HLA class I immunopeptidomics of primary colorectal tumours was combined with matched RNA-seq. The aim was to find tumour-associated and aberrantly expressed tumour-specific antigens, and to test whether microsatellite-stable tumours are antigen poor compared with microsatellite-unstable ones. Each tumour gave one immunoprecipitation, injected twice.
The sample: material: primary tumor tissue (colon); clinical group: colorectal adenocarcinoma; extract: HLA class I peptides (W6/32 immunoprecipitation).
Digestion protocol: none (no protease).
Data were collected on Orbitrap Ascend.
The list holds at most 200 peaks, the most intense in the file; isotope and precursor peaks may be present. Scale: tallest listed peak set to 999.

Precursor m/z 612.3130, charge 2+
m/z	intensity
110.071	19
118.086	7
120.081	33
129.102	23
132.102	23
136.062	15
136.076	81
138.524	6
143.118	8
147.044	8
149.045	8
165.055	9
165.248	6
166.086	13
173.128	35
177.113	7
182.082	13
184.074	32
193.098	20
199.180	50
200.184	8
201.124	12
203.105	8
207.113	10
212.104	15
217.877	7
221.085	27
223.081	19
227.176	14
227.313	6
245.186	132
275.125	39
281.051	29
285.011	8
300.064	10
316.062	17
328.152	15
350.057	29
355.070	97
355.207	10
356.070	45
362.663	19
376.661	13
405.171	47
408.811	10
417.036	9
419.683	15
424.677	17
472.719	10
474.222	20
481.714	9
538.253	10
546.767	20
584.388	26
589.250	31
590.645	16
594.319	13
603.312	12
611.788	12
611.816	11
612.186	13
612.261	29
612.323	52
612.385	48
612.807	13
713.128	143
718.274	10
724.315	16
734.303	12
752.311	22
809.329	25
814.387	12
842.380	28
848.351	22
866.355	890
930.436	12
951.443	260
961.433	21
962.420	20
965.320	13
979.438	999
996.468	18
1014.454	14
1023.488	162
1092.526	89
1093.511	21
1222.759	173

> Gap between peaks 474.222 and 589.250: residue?
The spacing of 115.028 matches aspartate (D), whose residue mass is 115.027.

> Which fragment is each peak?
m/z 132.102: y1
m/z 245.186: y2
m/z 275.125: b2
m/z 474.222: b4
m/z 589.250: b5
m/z 752.311: b6
m/z 376.661: b6^2+
m/z 809.329: b7
m/z 405.171: b7^2+
m/z 866.355: b8
m/z 979.438: b9
m/z 1092.526: b10
m/z 546.767: b10^2+
m/z 227.176: y2-18
m/z 328.152: b3-18
m/z 734.303: b6-18
m/z 848.351: b8-18
m/z 424.677: b8-18^2+
m/z 961.433: b9-18
m/z 962.420: b9-17
m/z 481.714: b9-17^2+
m/z 538.253: b10-17^2+
m/z 724.315: a6
m/z 951.443: a9
m/z 603.312: precursor-18^2+
m/z 110.071: Imm-H
m/z 136.076: Imm-Y

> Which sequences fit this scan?
HHAQDYGGLLL
Estimated probability: 99%

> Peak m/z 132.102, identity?
You are looking at y1 at m/z 132.102, which corresponds to the last residue (L), charge 1+.

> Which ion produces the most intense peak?
The peak at m/z 979.438 is the ion b9, which here means the first 9 residues (HHAQDYGGL), charge 1+.

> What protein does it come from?
Coatomer subunit beta' (COPB2, P35606), residues 691 to 701.